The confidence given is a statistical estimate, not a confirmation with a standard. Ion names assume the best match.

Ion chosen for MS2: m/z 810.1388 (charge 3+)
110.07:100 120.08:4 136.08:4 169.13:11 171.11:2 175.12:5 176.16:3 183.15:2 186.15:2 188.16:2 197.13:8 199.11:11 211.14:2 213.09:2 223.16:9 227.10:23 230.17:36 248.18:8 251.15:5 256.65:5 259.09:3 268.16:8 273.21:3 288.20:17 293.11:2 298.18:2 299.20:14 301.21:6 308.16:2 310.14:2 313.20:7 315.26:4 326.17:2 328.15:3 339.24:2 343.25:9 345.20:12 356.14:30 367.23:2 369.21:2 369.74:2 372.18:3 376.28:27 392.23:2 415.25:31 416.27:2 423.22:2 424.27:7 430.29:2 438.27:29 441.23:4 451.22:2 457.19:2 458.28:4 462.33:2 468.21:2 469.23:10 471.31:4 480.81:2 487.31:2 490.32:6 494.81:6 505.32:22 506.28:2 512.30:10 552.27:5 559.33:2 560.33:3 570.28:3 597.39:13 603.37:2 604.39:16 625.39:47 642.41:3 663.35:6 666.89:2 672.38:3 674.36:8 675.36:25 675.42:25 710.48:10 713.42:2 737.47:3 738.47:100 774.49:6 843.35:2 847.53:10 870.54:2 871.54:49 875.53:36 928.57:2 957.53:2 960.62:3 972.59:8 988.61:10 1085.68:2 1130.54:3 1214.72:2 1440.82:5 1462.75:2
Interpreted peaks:
376.28	y1
505.32	y2
604.39	y3
675.42	y4
774.49	y5
871.54	y6
972.59	y7
1440.82	y11
301.21	b1
415.25	b2
512.30	b3
625.39	b4
738.47	b5
875.53	b6
438.27	b6 2+
988.61	b7
494.81	b7 2+
672.38	b10 2+
487.31	y2-H2O
273.21	a1
597.39	a4
710.48	a5
847.53	a6
960.62	a7
169.13	internal PV-CO
171.11	internal VA
183.15	internal PI-CO
197.13	internal PV
199.11	internal TP
211.14	internal PI
223.16	internal LH-CO
227.10	internal PE
251.15	internal LH
259.09	internal EE
268.16	internal PVA
298.18	internal TPV
356.14	internal PEE
367.23	internal PVAV
369.21	internal TPVA
372.18	internal EEL
441.23	internal ELTP
469.23	internal IPEE
570.28	internal PEELT
110.07	immonium H
230.17	tag ion
ID: [+229.1629]-ANPILHIPEELTPVAVEK[+229.1629]
P(correct): 99%
Mods: a TMT 6/10/11-plex tag on the N-terminus and a TMT 6/10/11-plex tag on K18 | Formula: C106[13C]8H188N24[15N]2O31 | Error: -8.1 ppm | Share of listed intensity explained: 77% | Cleavages seen: 15 of 17 | Species: Equus caballus

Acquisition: Derived from Equus caballus. Conditions of this sample: strain: Thoroughbred; material: gluteus medius muscle; mixed groups: 5 RER-susceptible and 5 control horses in one TMT11 multiplex. Enzyme: trypsin. These spectra were measured on Q Exactive HF.